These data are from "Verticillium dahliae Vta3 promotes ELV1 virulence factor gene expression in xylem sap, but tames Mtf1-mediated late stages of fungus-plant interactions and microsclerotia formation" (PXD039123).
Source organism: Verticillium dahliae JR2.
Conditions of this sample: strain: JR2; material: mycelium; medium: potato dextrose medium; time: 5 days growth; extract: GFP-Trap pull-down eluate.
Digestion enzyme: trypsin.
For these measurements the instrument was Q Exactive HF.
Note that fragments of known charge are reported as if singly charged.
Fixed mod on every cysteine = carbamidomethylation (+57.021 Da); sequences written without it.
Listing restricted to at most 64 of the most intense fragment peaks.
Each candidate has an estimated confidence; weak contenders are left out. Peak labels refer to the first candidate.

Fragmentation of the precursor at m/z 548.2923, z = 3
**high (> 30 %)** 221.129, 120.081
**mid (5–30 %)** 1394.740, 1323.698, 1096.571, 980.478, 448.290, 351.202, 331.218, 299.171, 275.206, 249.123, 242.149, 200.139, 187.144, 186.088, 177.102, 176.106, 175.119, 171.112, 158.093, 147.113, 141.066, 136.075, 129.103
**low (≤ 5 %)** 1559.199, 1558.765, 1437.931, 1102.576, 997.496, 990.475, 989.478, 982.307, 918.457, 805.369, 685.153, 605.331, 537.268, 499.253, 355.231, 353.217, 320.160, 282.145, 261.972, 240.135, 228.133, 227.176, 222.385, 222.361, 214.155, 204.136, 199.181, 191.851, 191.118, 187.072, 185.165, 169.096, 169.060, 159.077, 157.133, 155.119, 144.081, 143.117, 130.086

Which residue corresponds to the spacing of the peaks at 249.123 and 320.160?
The gap is 71.037, which matches alanine (A), residue mass 71.037.

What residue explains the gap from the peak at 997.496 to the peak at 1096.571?
A residue mass of 99.068, that of valine (V), matches the observed gap of 99.075.

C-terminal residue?
The residue is arginine (R).

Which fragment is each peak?
y1+	175.12
y2+	331.22
y8+	997.50
y8++	499.25
y9+	1096.57
y10++	605.33
y11+	1323.70
y12+	1394.74
b2+	249.12
b3+	320.16
y1-NH3+	158.09
y8-NH3+	980.48
a2+	221.13
int AN	186.09
int NL-CO	200.14
int NL	228.13
int ANL	299.17
imm(F)	120.08
imm(Y)	136.08

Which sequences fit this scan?
TFANLVSSSLYERR
Confidence: 0.99

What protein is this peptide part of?
Proteasome subunit beta (BJF96_g7433, A0A2J8CLE3), residues 86 to 99.